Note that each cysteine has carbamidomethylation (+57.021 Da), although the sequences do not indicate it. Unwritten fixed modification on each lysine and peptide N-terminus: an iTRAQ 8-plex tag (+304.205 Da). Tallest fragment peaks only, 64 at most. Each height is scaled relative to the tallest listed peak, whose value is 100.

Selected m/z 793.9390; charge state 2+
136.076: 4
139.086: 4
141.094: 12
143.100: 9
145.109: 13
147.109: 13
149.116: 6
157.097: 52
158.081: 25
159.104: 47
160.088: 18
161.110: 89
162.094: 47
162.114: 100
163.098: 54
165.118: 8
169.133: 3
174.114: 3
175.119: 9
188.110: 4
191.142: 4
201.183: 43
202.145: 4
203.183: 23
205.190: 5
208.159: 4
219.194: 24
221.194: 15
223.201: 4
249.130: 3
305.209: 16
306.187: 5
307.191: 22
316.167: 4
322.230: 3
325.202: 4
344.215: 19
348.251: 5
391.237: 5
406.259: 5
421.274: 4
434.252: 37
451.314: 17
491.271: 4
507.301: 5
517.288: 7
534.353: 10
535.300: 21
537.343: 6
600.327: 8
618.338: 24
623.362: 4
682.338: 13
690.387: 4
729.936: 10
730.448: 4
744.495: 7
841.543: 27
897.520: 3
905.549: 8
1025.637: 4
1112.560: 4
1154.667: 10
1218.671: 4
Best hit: ETM[Oxidation]PPLM[Oxidation]K
Posterior probability: 90%
Modifications: oxidation on M3 and oxidation on M7
Elemental formula: C55[13C]14H119N15[15N]2O20S2
Mass error: -2.2 ppm
Intensity explained: 19%
Bond coverage: 4 of 7
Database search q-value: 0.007
Source protein: Succinate-semialdehyde dehydrogenase, mitochondrial (PTTT1_LOCUS54168, A0A8J9SK76)
Organism: Phaeodactylum tricornutum
Neutral mass: 1585.863 Da
Residues whose order the peaks leave open: P4-M7
What each peak is: 305.21: whole tag, 406.26: a1, 434.25: b1, 451.31: y1, 507.30: a2, 517.29: b2-H2O, 534.35: y2-CH4SO, 535.30: b2, 618.34: b3-CH4SO, 682.34: b3, 841.54: y5-CH4SO, 905.55: y5

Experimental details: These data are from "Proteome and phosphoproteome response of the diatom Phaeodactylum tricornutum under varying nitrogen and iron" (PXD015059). The sample comes from Phaeodactylum tricornutum. Trypsin digestion, iTRAQ 8-plex labelling, fractionation, IMAC phosphopeptide enrichment for phospho runs, LC-MS/MS on LTQ Orbitrap Velos or Velos Pro. Sample conditions: material: cells. Proteins were subjected to digestion with trypsin. Which instrument? LTQ Orbitrap Velos.